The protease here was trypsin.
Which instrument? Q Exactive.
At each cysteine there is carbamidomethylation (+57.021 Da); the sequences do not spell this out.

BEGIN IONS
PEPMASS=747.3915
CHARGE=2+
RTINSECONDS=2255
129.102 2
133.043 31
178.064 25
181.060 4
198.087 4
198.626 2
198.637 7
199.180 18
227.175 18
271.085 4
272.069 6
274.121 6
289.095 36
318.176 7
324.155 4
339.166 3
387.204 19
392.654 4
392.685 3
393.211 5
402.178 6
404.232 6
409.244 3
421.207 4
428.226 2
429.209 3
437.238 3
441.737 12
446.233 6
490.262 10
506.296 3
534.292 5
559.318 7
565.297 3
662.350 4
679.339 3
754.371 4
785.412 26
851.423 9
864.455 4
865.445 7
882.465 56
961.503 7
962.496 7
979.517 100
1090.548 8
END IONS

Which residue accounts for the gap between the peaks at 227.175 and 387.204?
The spacing comes out at 160.029. That corresponds to cysteine (C) with carbamidomethylation, residue mass 160.031.

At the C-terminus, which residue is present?
It is lysine (K).

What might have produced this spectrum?
ILCQPPPEIQNGK (confidence 99%)

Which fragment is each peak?
| m/z | ion |
|---|---|
| 979.517 | y9 |
| 882.465 | y8 |
| 289.095 | CQ internal |
| 133.043 | imm. C(cam) |
| 785.412 | y7 |
| 387.204 | b3 |
| 199.180 | a2 |
| 227.175 | b2 |
| 441.737 | y8 2+ |
| 490.262 | y9 2+ |
| 1090.548 | y10-NH3 |
| 962.496 | y9-NH3 |
| 559.318 | y5 |
| 961.503 | y9-H2O |
| 318.176 | y3 |
| 865.445 | y8-NH3 |
| 402.178 | LCQ internal |
| 446.233 | y4 |
| 274.121 | LC internal |
| 393.211 | y7 2+ |
| 534.292 | PPPEI internal |
| 421.207 | PPPE internal |
| 864.455 | y8-H2O |
| 662.350 | PPPEIQ internal |
| 324.155 | PPE internal |
| 565.297 | PPEIQ internal |
| 437.238 | PPEI internal |
| 679.339 | PPEIQN internal |
| 429.209 | y4-NH3 |
| 428.226 | y4-H2O |
| 129.102 | y1-H2O |

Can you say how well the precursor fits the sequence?
The calculated m/z equals 747.3927; accordingly, the error equals -1.6 ppm.